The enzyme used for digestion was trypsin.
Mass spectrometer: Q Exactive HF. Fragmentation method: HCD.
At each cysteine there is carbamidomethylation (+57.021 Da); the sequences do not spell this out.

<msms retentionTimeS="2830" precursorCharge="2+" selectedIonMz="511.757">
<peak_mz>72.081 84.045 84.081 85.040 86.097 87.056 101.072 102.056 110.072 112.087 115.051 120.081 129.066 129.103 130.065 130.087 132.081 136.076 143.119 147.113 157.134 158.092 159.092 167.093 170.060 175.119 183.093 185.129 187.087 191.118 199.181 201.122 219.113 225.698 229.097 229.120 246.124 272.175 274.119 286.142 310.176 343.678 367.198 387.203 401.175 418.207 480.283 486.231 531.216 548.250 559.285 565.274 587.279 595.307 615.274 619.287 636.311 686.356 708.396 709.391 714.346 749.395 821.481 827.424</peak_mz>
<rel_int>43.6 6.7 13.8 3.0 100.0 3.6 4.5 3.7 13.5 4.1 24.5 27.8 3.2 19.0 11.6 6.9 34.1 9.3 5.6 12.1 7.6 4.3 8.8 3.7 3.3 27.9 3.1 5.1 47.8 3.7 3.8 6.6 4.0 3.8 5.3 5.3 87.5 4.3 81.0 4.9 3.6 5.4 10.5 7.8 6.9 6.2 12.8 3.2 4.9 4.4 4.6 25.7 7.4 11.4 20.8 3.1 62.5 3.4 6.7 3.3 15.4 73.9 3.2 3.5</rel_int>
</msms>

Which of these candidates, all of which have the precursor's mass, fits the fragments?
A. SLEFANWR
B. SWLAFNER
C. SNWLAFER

Candidate B. Ion types: b and y; matched: 2 for A, 7 for B and 1 for C.

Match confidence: firm
Fragment ions: 175.119 -> y1 | 418.207 -> y3 | 565.274 -> y4 | 636.311 -> y5 | 749.395 -> y6 | 274.119 -> b2 | 387.203 -> b3 | 158.092 -> y1-NH3 | 401.175 -> y3-NH3 | 548.250 -> y4-NH3 | 619.287 -> y5-NH3 | 246.124 -> a2 | 157.134 -> int LA-CO | 185.129 -> int LA | 191.118 -> int AF-CO | 219.113 -> int AF | 84.045 -> imm(E-H2O) | 86.097 -> imm(L/I) | 87.056 -> imm(N) | 102.056 -> imm(E) | 112.087 -> imm(R-NH3) | 120.081 -> imm(F) | 159.092 -> imm(W)